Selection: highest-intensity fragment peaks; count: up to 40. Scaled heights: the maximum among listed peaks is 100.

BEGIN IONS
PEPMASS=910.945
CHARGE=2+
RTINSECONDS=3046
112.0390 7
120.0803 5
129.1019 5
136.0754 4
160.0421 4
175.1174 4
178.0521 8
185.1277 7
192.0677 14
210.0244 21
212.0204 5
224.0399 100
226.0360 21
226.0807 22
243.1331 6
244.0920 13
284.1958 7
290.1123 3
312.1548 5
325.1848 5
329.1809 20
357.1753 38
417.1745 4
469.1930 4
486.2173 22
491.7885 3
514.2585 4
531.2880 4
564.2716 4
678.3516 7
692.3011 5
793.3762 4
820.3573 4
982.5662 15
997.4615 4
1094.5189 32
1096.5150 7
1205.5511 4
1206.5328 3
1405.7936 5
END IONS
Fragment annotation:
531.2880	y(5)
678.3516	y(6) +F
793.3762	y(7) +D
997.4615	y(9) +GF
1094.5189	y(10) +P
244.0920	b(2) +[Acetyl]-SN
357.1753	b(3) +I
486.2173	b(4) +E
129.1019	y(1)-H2O
514.2585	y(5)-NH3
1205.5511	y(11)-NH3
226.0807	b(2)-H2O
469.1930	b(4)-NH3
329.1809	a(3)
417.1745	int. PGFD
692.3011	int. PGFDFQ
120.0803	Imm-F
Plausible peptides:
#1 [Acetyl]-SNIELQPGFDFQQAGK (secure, 99%)
PTMs: acetylation on the N-terminus | Calculated mass: 1819.8741 Da | Explained intensity: 43% | Order not shown by the fragments: S1-N2, L5-Q6, G8-F9, Q12-K16

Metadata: The proteins were cleaved with trypsin. Spectrometer: Q Exactive HF.